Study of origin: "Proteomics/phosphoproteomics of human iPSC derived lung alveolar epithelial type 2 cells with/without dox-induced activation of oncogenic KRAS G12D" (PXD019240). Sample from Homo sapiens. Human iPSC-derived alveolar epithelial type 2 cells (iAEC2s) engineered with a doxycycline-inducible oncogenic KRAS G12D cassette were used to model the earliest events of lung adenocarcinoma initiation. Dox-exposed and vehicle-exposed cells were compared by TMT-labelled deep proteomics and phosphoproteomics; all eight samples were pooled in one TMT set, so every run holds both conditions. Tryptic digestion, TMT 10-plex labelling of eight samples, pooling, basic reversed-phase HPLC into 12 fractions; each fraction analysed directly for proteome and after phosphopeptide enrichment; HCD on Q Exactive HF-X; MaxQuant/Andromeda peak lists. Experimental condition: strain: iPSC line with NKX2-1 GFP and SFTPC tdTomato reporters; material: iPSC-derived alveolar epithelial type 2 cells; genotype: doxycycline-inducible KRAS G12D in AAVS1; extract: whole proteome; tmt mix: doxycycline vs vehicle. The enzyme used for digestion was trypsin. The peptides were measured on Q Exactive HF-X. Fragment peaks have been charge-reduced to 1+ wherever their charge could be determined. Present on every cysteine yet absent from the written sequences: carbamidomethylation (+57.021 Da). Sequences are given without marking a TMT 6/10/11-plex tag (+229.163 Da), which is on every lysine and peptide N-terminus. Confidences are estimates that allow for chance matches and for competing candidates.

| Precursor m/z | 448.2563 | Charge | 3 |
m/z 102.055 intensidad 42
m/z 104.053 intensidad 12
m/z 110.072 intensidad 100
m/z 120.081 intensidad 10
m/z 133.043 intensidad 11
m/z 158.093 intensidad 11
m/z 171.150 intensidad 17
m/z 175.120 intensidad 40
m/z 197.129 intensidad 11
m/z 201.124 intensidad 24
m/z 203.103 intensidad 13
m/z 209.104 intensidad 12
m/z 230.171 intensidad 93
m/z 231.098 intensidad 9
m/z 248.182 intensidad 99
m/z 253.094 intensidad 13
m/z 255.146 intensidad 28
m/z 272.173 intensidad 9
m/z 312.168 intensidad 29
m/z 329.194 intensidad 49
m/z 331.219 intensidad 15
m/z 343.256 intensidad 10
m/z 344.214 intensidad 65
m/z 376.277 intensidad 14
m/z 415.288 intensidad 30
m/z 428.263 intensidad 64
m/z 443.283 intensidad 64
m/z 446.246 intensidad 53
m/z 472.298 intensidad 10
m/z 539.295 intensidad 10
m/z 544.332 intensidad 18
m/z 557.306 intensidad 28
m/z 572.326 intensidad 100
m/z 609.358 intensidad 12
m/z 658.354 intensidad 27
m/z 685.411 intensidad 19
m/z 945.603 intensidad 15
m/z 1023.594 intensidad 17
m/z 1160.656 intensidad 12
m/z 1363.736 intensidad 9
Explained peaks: y(1) at 175.120, y(2) at 272.173, y(3) at 329.194, y(4) at 428.263, y(5) at 557.306, y(6) at 658.354, b(1) at 344.214, b(2) at 443.283, b(3) at 572.326, b(4) at 685.411, y(1)-NH3 at 158.093, y(2)-NH3 at 255.146, y(3)-NH3 at 312.168, y(5)-H2O at 539.295, a(2) at 415.288, a(3) at 544.332, int(TE-CO) at 203.103, int(TE) at 231.098, imm E at 102.055, tag ion at 230.171
Leading candidate: NVELTEVGPR
Confidence in the match: firm, 99%
Elemental formula: C55[13C]4H100N15[15N]O19
Calculated monoisotopic mass: 1341.7455 Da
Precursor error: +1.2 ppm
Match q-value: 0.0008
Protein: U3 small nucleolar ribonucleoprotein protein IMP4 (IMP4, Q96G21)
Location: 241-250
Neutral mass: 1341.747 Da